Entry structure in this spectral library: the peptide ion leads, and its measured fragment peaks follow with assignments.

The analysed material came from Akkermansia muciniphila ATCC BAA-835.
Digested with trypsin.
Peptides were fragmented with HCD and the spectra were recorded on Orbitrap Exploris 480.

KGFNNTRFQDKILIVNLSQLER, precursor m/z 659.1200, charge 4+
104.053 / 4%
120.081 / 4% = imm F
129.102 / 31%
169.097 / 6% = b2-17
175.119 / 14% = y1
185.165 / 6%
199.181 / 13% = int. IL-28
200.140 / 7%
201.123 / 4% = int. LS
214.118 / 6% = int. VN
227.175 / 7% = int. IL
304.161 / 5% = y2
417.246 / 14% = y3
474.595 / 5%
477.918 / 5%
483.923 / 5% = b12^3
506.614 / 4%
506.946 / 5%
512.288 / 28%
519.609 / 5%
521.620 / 12% = b13^3
528.281 / 5% = y4-17
539.640 / 4%
539.965 / 6%
544.311 / 10%
545.307 / 35% = y4
549.982 / 43%
554.639 / 5%
559.317 / 7% = b14^3
577.662 / 5%
583.006 / 20%
588.302 / 5%
591.989 / 4%
592.342 / 5% = b15^3
592.674 / 6% = b15^3 M+1
602.354 / 6%
604.793 / 14% = b10^2
613.306 / 5%
615.322 / 7%
624.678 / 4%
630.356 / 5% = b16^3
632.337 / 100% = y5
652.330 / 4%
653.355 / 5%
654.867 / 6% = prec-17^4
655.113 / 6% = prec-17^4 M+1
655.360 / 4% = prec-17^4 M+2
660.832 / 5%
661.339 / 6%
668.841 / 25% = b11^2
694.859 / 5%
711.383 / 8%
716.377 / 14% = b12-18^2
717.887 / 19%
725.384 / 31% = b12^2
730.385 / 5%
745.421 / 39% = y6
755.399 / 5%
760.421 / 6%
767.917 / 6%
768.430 / 4%
773.417 / 8% = b13-17^2
773.913 / 10% = b13-17^2 M+1
774.916 / 11%
778.907 / 15%
781.926 / 40% = b13^2
786.917 / 5%
816.442 / 5%
824.457 / 6%
830.439 / 9%
831.457 / 8%
838.469 / 28% = b14^2
842.434 / 7% = y7-17
843.453 / 5%
854.465 / 6%
859.464 / 77% = y7
870.435 / 7%
879.969 / 4%
881.949 / 18%
886.972 / 5%
887.975 / 11%
888.491 / 21%
895.486 / 4%
895.994 / 8%
924.491 / 5%
925.491 / 6%
931.481 / 6%
938.493 / 8%
941.506 / 5% = y8-17
945.022 / 8% = b16^2
958.532 / 39% = y8
960.049 / 4%
960.518 / 11%
961.484 / 4%
969.499 / 7%
1009.568 / 4%
1059.543 / 7%
1071.617 / 11% = y9
1184.716 / 5%
1208.586 / 4% = b10
Estimated probability: 0.99

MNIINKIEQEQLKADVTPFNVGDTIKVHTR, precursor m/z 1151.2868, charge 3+
104.053 / 8% = imm M
127.949 / 6%
127.963 / 18%
127.987 / 9%
128.000 / 24%
128.024 / 6%
128.037 / 15%
129.102 / 24%
175.119 / 10% = y1
243.145 / 9% = int. NK
246.091 / 86% = b2
276.167 / 10% = y2
341.219 / 6% = int. NII
359.175 / 100% = b3
413.226 / 32% = y3
444.268 / 7%
472.259 / 21% = b4
512.295 / 19% = y4
515.285 / 11%
586.300 / 9% = b5
620.339 / 7% = y11^2
640.390 / 16% = y5
697.373 / 7% = b6-17
714.402 / 11% = b6
742.404 / 59% = y13^2
742.907 / 63% = y13^2 M+1
792.931 / 21% = y14^2
793.430 / 23% = y14^2 M+1
810.467 / 7% = b7-17
827.475 / 42% = b7
827.954 / 14%
842.458 / 11% = y15^2
842.963 / 16% = y15^2 M+1
854.524 / 36% = y7
884.972 / 25% = b15^2
885.469 / 36% = b15^2 M+1
900.480 / 8%
920.511 / 7%
921.497 / 6%
934.508 / 11% = b16^2
935.003 / 15% = b16^2 M+1
935.498 / 19% = y17^2
956.525 / 23% = b8
969.548 / 8% = y8
976.521 / 15% = b17-17^2
977.002 / 11%
983.517 / 8%
985.028 / 18% = b17^2
985.526 / 26% = b17^2 M+1
994.539 / 13%
999.546 / 13% = y18^2
1000.042 / 19% = y18^2 M+1
1000.562 / 10%
1026.569 / 55% = y9
1032.230 / 19%
1056.583 / 11% = a9
1069.928 / 12%
1084.573 / 8% = b9
1107.593 / 9%
1107.961 / 8%
1108.269 / 6%
1111.601 / 8% = y20-17^2
1120.599 / 9%
1125.635 / 16% = y10
1131.602 / 6%
1136.947 / 11%
1145.614 / 45% = prec-17^3
1164.611 / 10%
1185.135 / 10%
1213.631 / 17% = b10
1217.993 / 14%
1239.682 / 17% = y11
1240.673 / 20%
1248.644 / 9%
1249.163 / 17%
1300.172 / 12%
1300.636 / 9%
1304.701 / 8%
1305.180 / 8%
1313.192 / 14% = y23^2
1313.691 / 46%
1341.717 / 8%
1342.687 / 7%
1361.235 / 7% = y24-17^2
1369.736 / 15% = y24^2
1370.235 / 48% = y24^2 M+1
1386.762 / 8% = y12
1433.782 / 6% = y25^2
1434.284 / 21%
1454.762 / 13% = b12
1471.793 / 9%
1482.794 / 9%
1483.800 / 79% = y13
1490.801 / 13% = y26^2
1491.305 / 52%
1520.815 / 7%
1547.840 / 18%
1584.843 / 19% = y14
1683.921 / 8% = y15
1869.999 / 6% = y17
Estimated probability: 0.99

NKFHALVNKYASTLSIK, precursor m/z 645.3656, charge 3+
101.071 / 6%
110.071 / 15% = imm H
120.081 / 6% = imm F
129.102 / 100% = y1-18
130.086 / 11% = y1-17
136.076 / 27% = imm Y
143.118 / 6%
147.113 / 20% = y1
159.091 / 12%
170.060 / 5%
173.129 / 29% = int. LS-28
175.119 / 9%
184.108 / 9%
198.124 / 7%
201.124 / 12% = int. LS
209.090 / 15%
226.119 / 26% = b2-17
227.116 / 5%
243.145 / 23% = b2
255.147 / 6%
260.197 / 8% = y2
272.173 / 5%
285.134 / 10% = int. FH
342.207 / 5%
347.229 / 12% = y3
356.172 / 6% = int. FHA
372.203 / 5% = b3-18
373.189 / 5% = b3-17
390.215 / 16% = b3
401.214 / 17%
403.215 / 5%
405.735 / 5% = b7^2
468.296 / 13%
505.800 / 7% = y9^2
514.274 / 7%
518.293 / 8% = b9-17^2
526.804 / 12% = b9^2
527.279 / 11% = b4
556.788 / 11%
562.820 / 7% = y10^2
568.326 / 6%
592.847 / 9%
594.347 / 6%
594.836 / 5%
598.307 / 11% = b5
599.329 / 8% = b10-18^2
599.825 / 8% = b10-17^2
607.349 / 10% = y16^3
608.335 / 14% = b10^2
610.684 / 5%
613.336 / 5%
628.325 / 7%
634.012 / 11%
634.339 / 8%
636.352 / 5%
639.363 / 6% = prec-18^3
639.692 / 34% = prec-17^3
640.348 / 5%
642.331 / 7%
643.344 / 6%
648.394 / 23% = y6
653.000 / 7%
684.380 / 6%
689.378 / 5%
704.395 / 14%
704.686 / 9%
704.911 / 5%
711.394 / 14% = b6
718.034 / 6%
719.431 / 56% = y7
745.616 / 9%
745.872 / 12%
746.128 / 10%
764.432 / 9% = y14-17^2
768.372 / 5%
770.361 / 8%
772.945 / 36% = y14^2
788.408 / 5%
790.399 / 7%
793.438 / 7% = b7-17
810.463 / 20% = b7
815.420 / 5%
820.440 / 5%
828.944 / 7% = b15-18^2
836.418 / 5%
837.448 / 5%
837.958 / 14% = b15^2
846.477 / 47% = y15^2
882.495 / 62% = y8
886.455 / 5%
907.484 / 6% = b8-17
915.474 / 5%
916.462 / 8%
924.508 / 13% = b8
945.511 / 13%
959.531 / 7%
973.503 / 6%
974.481 / 8%
1010.597 / 9% = y9
1124.630 / 13% = y10
Estimated probability: 0.99

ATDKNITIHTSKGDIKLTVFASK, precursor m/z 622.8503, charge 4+
110.071 / 14% = imm H
120.081 / 27% = imm F
129.102 / 99% = y1-18
130.086 / 5% = y1-17
136.076 / 14%
145.097 / 5% = a2
147.113 / 8% = y1
157.097 / 16%
159.091 / 8%
173.092 / 4% = b2
173.128 / 6%
175.119 / 9%
201.124 / 11%
211.144 / 8%
219.149 / 15%
226.118 / 7%
231.097 / 5%
234.145 / 6% = y2
247.144 / 5%
256.166 / 16%
262.149 / 5%
288.119 / 7% = b3
339.204 / 6%
357.215 / 8%
369.176 / 5%
372.188 / 7%
373.207 / 5%
387.187 / 6%
401.203 / 5%
447.278 / 6% = y8^2
450.234 / 5%
452.250 / 6% = y4
462.268 / 9%
468.254 / 5%
472.767 / 13%
503.819 / 14% = y9^2
525.269 / 4%
530.276 / 4%
533.305 / 14% = y5-18
539.285 / 5% = b10-18^2
543.279 / 4%
544.644 / 4% = y15^3
544.844 / 8%
544.967 / 4%
551.321 / 6% = y5
575.318 / 6% = b16^3
585.362 / 13%
586.824 / 6%
589.313 / 100%
605.330 / 5%
613.346 / 5%
613.834 / 4%
614.339 / 6%
617.344 / 18%
618.598 / 12% = prec-17^4
618.848 / 10% = prec-17^4 M+1
629.383 / 4%
638.351 / 5%
643.357 / 8%
652.366 / 18% = y6
656.360 / 5%
692.060 / 4%
696.362 / 4%
697.398 / 4%
698.445 / 7%
699.908 / 4%
702.398 / 9%
732.873 / 4% = b14-18^2
733.375 / 6% = b14-17^2
739.385 / 4%
741.883 / 16% = b14^2
744.394 / 4% = b7
746.426 / 4%
747.930 / 7% = y14^2
748.433 / 60% = y7-17
754.076 / 4%
759.419 / 60%
765.452 / 25% = y7
773.106 / 5%
774.369 / 5%
787.107 / 7%
797.521 / 11%
798.422 / 4% = b15^2
803.947 / 4%
804.451 / 5%
812.955 / 20%
816.459 / 4% = y15^2
824.795 / 6%
840.444 / 4% = b8-17
857.472 / 6% = b8
869.979 / 36%
871.458 / 4%
875.461 / 7%
888.461 / 32%
893.548 / 4% = y8
908.926 / 13%
923.525 / 5% = y17^2
960.579 / 16%
989.509 / 52%
1088.584 / 8%
Estimated probability: 0.99

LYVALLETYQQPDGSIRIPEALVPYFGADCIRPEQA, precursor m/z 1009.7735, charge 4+
101.071 / 22% = imm Q
104.053 / 14%
110.071 / 18%
120.081 / 54% = imm F
129.102 / 55%
136.076 / 50% = imm Y
159.091 / 13%
200.139 / 14%
233.128 / 69%
249.159 / 18% = a2
261.124 / 65%
277.155 / 29% = b2
298.139 / 22% = int. PEA
376.223 / 17% = b3
408.191 / 18% = int. PYF
411.222 / 20% = int. IPEA
444.210 / 29% = y4
447.262 / 35% = b4
532.349 / 14% = a5
560.348 / 39% = b5
561.342 / 13%
600.315 / 28% = y5
673.436 / 27% = b6
713.384 / 20% = y6
729.357 / 15%
733.842 / 98% = y13^2
802.460 / 24% = b7
816.405 / 36% = y7
844.429 / 13%
885.489 / 20%
896.452 / 15%
903.500 / 21%
911.483 / 13%
923.464 / 16%
931.432 / 45% = y8
934.479 / 13%
937.512 / 12%
941.473 / 12%
945.482 / 15%
948.494 / 17%
950.486 / 17%
966.505 / 14%
974.492 / 13%
977.511 / 15%
992.503 / 21%
995.512 / 15%
1001.509 / 23%
1002.487 / 29% = y9
1004.214 / 22%
1004.508 / 25%
1004.825 / 15%
1006.527 / 15%
1023.475 / 15%
1029.523 / 14%
1031.546 / 14%
1036.544 / 29%
1041.517 / 13%
1048.560 / 17% = b9-18
1049.563 / 18% = b9-18 M+1
1052.544 / 14%
1059.493 / 100% = y10
1066.548 / 17%
1081.540 / 13%
1091.537 / 13%
1095.552 / 15%
1107.594 / 28%
1113.092 / 14%
1123.566 / 13%
1128.596 / 13%
1132.577 / 15%
1141.589 / 15%
1148.598 / 14%
1149.617 / 25%
1159.592 / 12% = y31^3
1164.607 / 12%
1171.604 / 13%
1171.957 / 13%
1179.625 / 13% = b21^2
1191.618 / 15%
1197.605 / 14%
1200.613 / 14%
1206.578 / 78% = y11
1207.561 / 48%
1208.581 / 20%
1217.621 / 14%
1232.306 / 12%
1235.642 / 12%
1248.687 / 38%
1250.659 / 15%
1261.626 / 12%
1268.653 / 12%
1322.689 / 25% = b11
1323.672 / 20%
1358.193 / 13%
1369.633 / 19% = y12
1377.751 / 17%
1389.696 / 15%
1466.682 / 70% = y13
1467.681 / 73% = y13 M+1
1504.772 / 13%
Estimated probability: 0.99